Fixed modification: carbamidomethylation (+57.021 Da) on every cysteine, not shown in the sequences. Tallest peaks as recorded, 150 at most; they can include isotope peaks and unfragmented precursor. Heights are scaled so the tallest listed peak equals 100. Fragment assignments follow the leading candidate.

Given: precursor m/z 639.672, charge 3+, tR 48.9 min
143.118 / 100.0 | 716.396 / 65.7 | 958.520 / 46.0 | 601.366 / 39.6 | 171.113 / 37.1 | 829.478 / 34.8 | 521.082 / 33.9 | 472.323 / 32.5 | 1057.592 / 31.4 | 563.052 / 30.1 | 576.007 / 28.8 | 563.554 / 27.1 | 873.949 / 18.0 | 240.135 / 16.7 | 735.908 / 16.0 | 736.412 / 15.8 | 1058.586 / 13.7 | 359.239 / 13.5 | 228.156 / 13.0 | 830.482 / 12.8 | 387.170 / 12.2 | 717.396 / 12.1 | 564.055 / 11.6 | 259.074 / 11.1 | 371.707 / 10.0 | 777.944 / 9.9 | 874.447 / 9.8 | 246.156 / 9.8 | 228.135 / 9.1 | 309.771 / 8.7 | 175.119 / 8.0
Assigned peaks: y1 175.119, y2 246.156, y3 359.239, y4 472.323, y5 601.366, y6 716.396, y7 829.478, y8 958.520, y9 1057.592, y13(2+) 735.908, y15(2+) 873.949, b2 171.113, a2 143.118, y6+i 717.396, y13(2+)+i 736.412, y7+i 830.482, y15(2+)+i 874.447, y9+i 1058.586
First choice: AVEM[+15.9949]GVEKVELDELLAR, near certain
PTMs: oxidation on M4 | Molecular formula: C82H141N21O29S | Calculated monoisotopic mass: 1915.9925 Da | Matched intensity: 70% | Cleavages seen: 11 of 16 | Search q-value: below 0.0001 | Source protein: D-3-phosphoglycerate dehydrogenase (CCNA_03322, A0A0H3CCT7) | Location: 180-196 | Neutral mass: 1915.994 Da

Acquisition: The specimen is from Caulobacter vibrioides. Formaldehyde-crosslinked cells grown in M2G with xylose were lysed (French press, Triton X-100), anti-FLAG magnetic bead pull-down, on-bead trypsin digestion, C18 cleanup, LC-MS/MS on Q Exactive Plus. Conditions of this sample: strain: NA1000 derivative; material: cells; extract: anti-FLAG co-immunoprecipitation after formaldehyde crosslinking. Digested with trypsin. Instrument: Q Exactive Plus; fragmentation: HCD.